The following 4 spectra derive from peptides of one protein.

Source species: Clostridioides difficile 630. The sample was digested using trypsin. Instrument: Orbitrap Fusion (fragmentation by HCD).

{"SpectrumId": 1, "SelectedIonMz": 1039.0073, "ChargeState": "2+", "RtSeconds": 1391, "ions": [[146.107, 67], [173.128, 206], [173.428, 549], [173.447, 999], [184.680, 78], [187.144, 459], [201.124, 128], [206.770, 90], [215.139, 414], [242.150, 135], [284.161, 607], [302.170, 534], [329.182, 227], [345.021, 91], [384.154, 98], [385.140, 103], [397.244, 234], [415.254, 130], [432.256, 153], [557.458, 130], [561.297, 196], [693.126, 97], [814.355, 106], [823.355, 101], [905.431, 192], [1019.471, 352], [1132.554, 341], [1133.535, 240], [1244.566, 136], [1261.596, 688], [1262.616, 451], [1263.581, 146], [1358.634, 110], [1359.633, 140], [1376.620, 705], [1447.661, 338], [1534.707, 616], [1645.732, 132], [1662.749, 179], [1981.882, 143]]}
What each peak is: 432.26 [y3], 561.30 [y4], 905.43 [y7], 1019.47 [y8], 1132.55 [y9], 1261.60 [y10], 1376.62 [y11], 1447.66 [y12], 1662.75 [y14], 215.14 [b2], 302.17 [b3], 415.25 [b4], 1244.57 [y10-NH3], 284.16 [b3-H2O], 397.24 [b4-H2O], 187.14 [a2], 173.13 [internal LS-CO], 201.12 [internal LS], 242.15 [internal LQ], 329.18 [internal SLQ]
Peptide call: TLSLQSAN(+0.98)EINNTEEREK
Estimated confidence: very high
Lower-ranked matches: none found

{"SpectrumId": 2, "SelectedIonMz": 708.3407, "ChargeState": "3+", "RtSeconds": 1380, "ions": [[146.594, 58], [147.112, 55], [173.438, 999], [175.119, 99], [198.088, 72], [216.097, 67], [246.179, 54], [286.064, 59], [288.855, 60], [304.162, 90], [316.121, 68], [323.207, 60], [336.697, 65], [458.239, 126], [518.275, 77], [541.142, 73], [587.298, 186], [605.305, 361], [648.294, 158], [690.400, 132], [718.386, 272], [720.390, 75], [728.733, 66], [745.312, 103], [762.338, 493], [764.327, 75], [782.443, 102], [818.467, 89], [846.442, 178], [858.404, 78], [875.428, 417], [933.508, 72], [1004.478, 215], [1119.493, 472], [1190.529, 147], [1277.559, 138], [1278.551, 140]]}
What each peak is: 175.12 [y1], 304.16 [y2], 648.29 [y5], 762.34 [y6], 875.43 [y7], 1004.48 [y8], 1119.49 [y9], 1190.53 [y10], 1277.56 [y11], 518.28 [b4], 605.31 [b5], 718.39 [b6], 846.44 [b7], 745.31 [y6-NH3], 858.40 [y7-NH3], 587.30 [b5-H2O], 458.24 [b8-H2O^2+], 690.40 [a6], 198.09 [internal QS-H2O], 216.10 [internal QS]
Peptide call: M(+15.99)RTLSLQSAN(+0.98)EINNTEER
Estimated confidence: very high
Lower-ranked matches: none found

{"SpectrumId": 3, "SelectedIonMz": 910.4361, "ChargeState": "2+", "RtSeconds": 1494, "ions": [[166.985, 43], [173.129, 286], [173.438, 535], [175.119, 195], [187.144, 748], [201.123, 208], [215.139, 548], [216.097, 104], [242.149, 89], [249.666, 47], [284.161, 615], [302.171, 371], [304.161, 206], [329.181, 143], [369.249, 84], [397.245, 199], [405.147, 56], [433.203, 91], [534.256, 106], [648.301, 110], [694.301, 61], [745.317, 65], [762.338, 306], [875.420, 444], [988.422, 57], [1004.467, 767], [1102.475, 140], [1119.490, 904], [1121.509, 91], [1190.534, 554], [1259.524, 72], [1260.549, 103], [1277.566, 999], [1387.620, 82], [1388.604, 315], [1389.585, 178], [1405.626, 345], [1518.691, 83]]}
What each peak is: 175.12 [y1], 304.16 [y2], 433.20 [y3], 534.26 [y4], 648.30 [y5], 762.34 [y6], 875.42 [y7], 1004.47 [y8], 1119.49 [y9], 1190.53 [y10], 1277.57 [y11], 1405.63 [y12], 1518.69 [y13], 215.14 [b2], 302.17 [b3], 745.32 [y6-NH3], 1102.48 [y9-NH3], 1260.55 [y11-NH3], 1387.62 [y12-H2O], 1388.60 [y12-NH3], 694.30 [y12-H2O^2+], 284.16 [b3-H2O], 397.25 [b4-H2O], 187.14 [a2], 173.13 [internal LS-CO], 201.12 [internal LS], 216.10 [internal QS], 242.15 [internal LQ], 329.18 [internal SLQ]
Peptide call: TLSLQSAN(+0.98)EINNTEER
Estimated confidence: very high
Lower-ranked matches: none found

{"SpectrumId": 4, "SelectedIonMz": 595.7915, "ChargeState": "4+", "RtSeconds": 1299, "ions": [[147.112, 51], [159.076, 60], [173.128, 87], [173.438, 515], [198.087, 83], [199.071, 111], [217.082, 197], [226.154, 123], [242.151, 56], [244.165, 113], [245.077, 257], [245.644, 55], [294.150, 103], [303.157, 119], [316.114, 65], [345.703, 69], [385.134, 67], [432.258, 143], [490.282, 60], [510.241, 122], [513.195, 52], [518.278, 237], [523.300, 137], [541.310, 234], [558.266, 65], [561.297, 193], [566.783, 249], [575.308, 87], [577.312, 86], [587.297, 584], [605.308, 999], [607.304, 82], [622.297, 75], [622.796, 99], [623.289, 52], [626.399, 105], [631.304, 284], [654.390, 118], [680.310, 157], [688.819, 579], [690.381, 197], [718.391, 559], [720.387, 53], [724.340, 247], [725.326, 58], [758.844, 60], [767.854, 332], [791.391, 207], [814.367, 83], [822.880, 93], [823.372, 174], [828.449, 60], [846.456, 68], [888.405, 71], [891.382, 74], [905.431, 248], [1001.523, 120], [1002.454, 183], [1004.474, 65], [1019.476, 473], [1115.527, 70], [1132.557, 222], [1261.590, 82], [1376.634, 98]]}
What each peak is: 147.11 [y1], 432.26 [y3], 561.30 [y4], 791.39 [y6], 905.43 [y7], 1019.48 [y8], 510.24 [y8^2+], 1132.56 [y9], 566.78 [y9^2+], 1261.59 [y10], 631.30 [y10^2+], 1376.63 [y11], 688.82 [y11^2+], 724.34 [y12^2+], 767.85 [y13^2+], 518.28 [b4], 605.31 [b5], 303.16 [b5^2+], 718.39 [b6], 846.46 [b7], 888.41 [y7-NH3], 1002.45 [y8-NH3], 1115.53 [y9-NH3], 558.27 [y9-NH3^2+], 622.30 [y10-H2O^2+], 622.80 [y10-NH3^2+], 680.31 [y11-NH3^2+], 758.84 [y13-H2O^2+], 822.88 [y14-H2O^2+], 823.37 [y14-NH3^2+], 541.31 [b5-CH4SO], 587.30 [b5-H2O], 294.15 [b5-H2O^2+], 654.39 [b6-CH4SO], 828.45 [b7-H2O], 490.28 [a4], 577.31 [a5], 159.08 [internal SA], 217.08 [internal N(+0.98)E-CO], 242.15 [internal LQ], 245.08 [internal N(+0.98)E], 316.11 [internal AN(+0.98)E]
Peptide call: M(+15.99)RTLSLQSAN(+0.98)EINNTEEREK
Estimated confidence: very high
Lower-ranked matches: none found

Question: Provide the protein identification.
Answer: Flagellin (fliC, Q18CX7).

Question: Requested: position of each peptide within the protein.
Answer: MRTLSLQSANEINNTEER (90-107), MRTLSLQSANEINNTEEREK (90-109), TLSLQSANEINNTEER (92-107), TLSLQSANEINNTEEREK (92-109).

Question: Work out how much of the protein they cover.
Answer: 20/290 residues (7%).